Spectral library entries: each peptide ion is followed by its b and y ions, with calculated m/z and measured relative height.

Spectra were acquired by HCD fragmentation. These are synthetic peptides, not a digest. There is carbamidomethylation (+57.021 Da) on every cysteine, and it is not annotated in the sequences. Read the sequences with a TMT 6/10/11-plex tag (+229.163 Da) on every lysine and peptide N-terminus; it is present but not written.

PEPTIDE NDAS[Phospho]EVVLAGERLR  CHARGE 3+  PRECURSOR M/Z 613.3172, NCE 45
175.119  100 "y1"
459.240  87 "b2"
530.277  30 "b3"
701.405  28 "y6"
814.489  26 "y7"
288.203  25 "y2"
344.213  23 "b1"
222.656  21 "y3 2+"
630.368  19 "y5"
407.748  16 "y7 2+"
444.304  13 "y3"
457.283  12 "y8 2+"
913.558  10 "y8"
315.688  8 "y5 2+"
506.817  8 "y9 2+"
571.338  8 "y10 2+"
573.347  4 "y4"
1012.626  4 "y9"

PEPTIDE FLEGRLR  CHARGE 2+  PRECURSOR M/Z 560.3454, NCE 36
619.365  100 "b3"
175.119  93 "y1"
377.239  72 "b1"
501.326  61 "y4"
416.748  46 "b5 2+"
490.323  45 "b2"
743.452  34 "y6"
832.488  31 "b5"
288.203  29 "y2"
473.290  24 "b6 2+"
676.387  21 "b4"
630.368  18 "y5"
444.304  7 "y3"
251.166  3 "y4 2+"
372.230  2 "y6 2+"

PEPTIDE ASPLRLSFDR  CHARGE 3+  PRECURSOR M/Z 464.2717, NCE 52
388.239  100 "b2"
175.119  69 "y1"
301.207  44 "b1"
524.246  11 "y4"
637.330  9 "y5"
290.146  6 "y2"
377.742  6 "b5 2+"
598.376  5 "b4"
437.214  2 "y3"
485.292  2 "b3"

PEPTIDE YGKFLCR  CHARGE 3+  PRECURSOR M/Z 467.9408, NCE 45
175.119  100 "y1"
404.260  84 "b3 2+"
477.794  30 "b4 2+"
393.234  25 "b1"
335.150  21 "y2"
450.255  20 "b2"
595.302  20 "y4"
448.234  18 "y3"
505.294  9 "y6 2+"
614.352  6 "b6 2+"
476.784  2 "y5 2+"
1009.581  2 "y6"

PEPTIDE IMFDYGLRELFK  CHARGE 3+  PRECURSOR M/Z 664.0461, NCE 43
627.874  100 "y8 2+"
736.390  75 "b4"
343.254  48 "b1"
523.344  42 "y2"
376.276  40 "y1"
474.295  28 "b2"
636.428  23 "y3"
765.471  21 "y4"
956.475  18 "b6"
621.363  13 "b3"
824.442  11 "y11 2+"
899.453  8 "b5"
613.334  5 "b8 2+"
546.342  4 "y7 2+"
758.922  4 "y10 2+"
1069.559  4 "b7"
461.290  3 "y5 2+"
677.855  3 "b9 2+"
685.388  3 "y9 2+"
734.397  3 "b10 2+"
517.832  2 "y6 2+"
807.931  2 "b11 2+"
1254.741  1 "y8"
1369.768  1 "y9"

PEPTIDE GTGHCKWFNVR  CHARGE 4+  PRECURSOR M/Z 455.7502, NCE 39
445.261  100 "b3"
175.119  36 "y1"
388.230  34 "y3"
619.837  34 "y7 2+"
539.822  23 "y6 2+"
535.299  22 "y4"
582.320  19 "b4"
721.378  17 "y5"
291.664  16 "b4 2+"
550.308  10 "b6 2+"
367.208  9 "b6 3+"
371.679  8 "b5 2+"
274.187  7 "y2"
287.192  7 "b1"
429.234  3 "b7 3+"
459.247  3 "y8 3+"
516.271  2 "b9 3+"
688.366  1 "y8 2+"

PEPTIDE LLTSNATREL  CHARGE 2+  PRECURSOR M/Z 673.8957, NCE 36
343.254  100 "b1"
1004.537  67 "y9"
456.338  50 "b2"
543.827  50 "b8 2+"
891.453  50 "y8"
758.461  36 "b5"
608.348  32 "b9 2+"
829.498  30 "b6"
557.386  26 "b3"
644.418  19 "b4"
790.405  19 "y7"
930.546  15 "b7"
518.293  10 "y4"
589.330  8 "y5"
703.373  7 "y6"
417.246  6 "y3"

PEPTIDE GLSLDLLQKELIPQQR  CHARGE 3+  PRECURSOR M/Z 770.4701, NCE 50
715.419  100 "b5"
487.308  38 "b3"
528.289  35 "y4"
287.192  34 "b1"
175.119  28 "y1"
828.503  23 "b6"
400.276  21 "b2"
600.392  16 "b4"
941.587  10 "b7"
754.457  8 "y6"
1069.646  8 "b8"
303.178  7 "y2"
641.373  6 "y5"
713.955  4 "b9 2+"
778.477  4 "b10 2+"
883.500  4 "y7"
431.236  2 "y3"
1240.757  1 "y8"